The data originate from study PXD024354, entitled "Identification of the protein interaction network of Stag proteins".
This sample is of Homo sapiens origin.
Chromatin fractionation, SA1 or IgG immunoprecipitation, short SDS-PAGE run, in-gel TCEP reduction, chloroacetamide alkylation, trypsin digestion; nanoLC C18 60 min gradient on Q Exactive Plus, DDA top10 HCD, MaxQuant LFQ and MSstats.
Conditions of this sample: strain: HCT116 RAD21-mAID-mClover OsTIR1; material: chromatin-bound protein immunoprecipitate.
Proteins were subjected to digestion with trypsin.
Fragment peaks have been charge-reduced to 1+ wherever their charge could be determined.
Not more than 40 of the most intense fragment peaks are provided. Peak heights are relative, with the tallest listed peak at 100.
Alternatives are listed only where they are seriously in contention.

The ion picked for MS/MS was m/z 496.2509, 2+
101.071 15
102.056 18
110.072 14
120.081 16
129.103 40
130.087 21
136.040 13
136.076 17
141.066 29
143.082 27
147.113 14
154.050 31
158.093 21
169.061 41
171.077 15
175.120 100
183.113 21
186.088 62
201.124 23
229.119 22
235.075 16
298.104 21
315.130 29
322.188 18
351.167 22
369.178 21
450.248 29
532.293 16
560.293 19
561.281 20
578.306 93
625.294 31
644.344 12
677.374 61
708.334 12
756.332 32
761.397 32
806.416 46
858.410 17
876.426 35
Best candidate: ANEVQQFR [very strong]
Modified residues: none
Formula: C42H66N14O14
Share of listed intensity explained: 57%
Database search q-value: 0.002
Protein's organism: Homo sapiens
Stretches of unproven order: A1-N2
Peak identities: 175.12: y(1) | 578.31: y(4) | 186.09: b(2) | 677.37: y(5) | 806.42: y(6) | 169.06: b(2)-NH3 | 315.13: b(3) | 450.25: y(3) | 201.12: internal EV-CO | 229.12: internal EV | 298.10: b(3)-NH3 | 158.09: a(2) | 561.28: y(4)-NH3 | 560.29: y(4)-H2O | 322.19: y(2) | 102.06: imm. E | 120.08: imm. F | 101.07: imm. Q